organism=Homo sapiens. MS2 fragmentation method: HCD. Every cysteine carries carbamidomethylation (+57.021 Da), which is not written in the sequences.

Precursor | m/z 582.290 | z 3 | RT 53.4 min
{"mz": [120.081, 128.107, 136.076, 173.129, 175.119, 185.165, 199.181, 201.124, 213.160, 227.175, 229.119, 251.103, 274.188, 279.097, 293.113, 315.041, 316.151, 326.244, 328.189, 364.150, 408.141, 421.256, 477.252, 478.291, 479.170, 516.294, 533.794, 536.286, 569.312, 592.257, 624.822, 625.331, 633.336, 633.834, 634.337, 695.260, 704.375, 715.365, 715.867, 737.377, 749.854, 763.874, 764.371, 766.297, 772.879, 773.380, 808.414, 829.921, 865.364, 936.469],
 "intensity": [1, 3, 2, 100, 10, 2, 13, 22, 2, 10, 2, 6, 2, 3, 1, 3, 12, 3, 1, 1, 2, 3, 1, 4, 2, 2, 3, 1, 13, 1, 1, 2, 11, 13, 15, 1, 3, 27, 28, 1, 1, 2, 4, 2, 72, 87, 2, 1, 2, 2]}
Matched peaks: F immonium (120.081) | Y immonium (136.076) | a2 (173.129) | b2 (201.124) | LD internal (229.119) | b3 (316.151) | DYE internal (408.141) | y8 2+ (477.252) | y9 2+ (533.794) | y10 2+ (569.312) | y11-H2O 2+ (624.822) | y11 2+ (633.834) | y11 2+ iso1 (634.337) | y12 2+ (715.365) | y12 2+ iso1 (715.867) | y6-NH3 (737.377) | y13-H2O 2+ (763.874) | y13-NH3 2+ (764.371) | y13 2+ (772.879) | y13 2+ iso1 (773.380) | y7-NH3 (808.414) | y8-NH3 (936.469)
Putative IDs:
1. SLDYEALQAFEFRVG [90%]
Modifications: none
Calculated monoisotopic mass: 1743.8468 Da
Explained intensity: 81%
Bond coverage: 6 of 14
Residues the ladder does not order: S1-L2, Q8-G15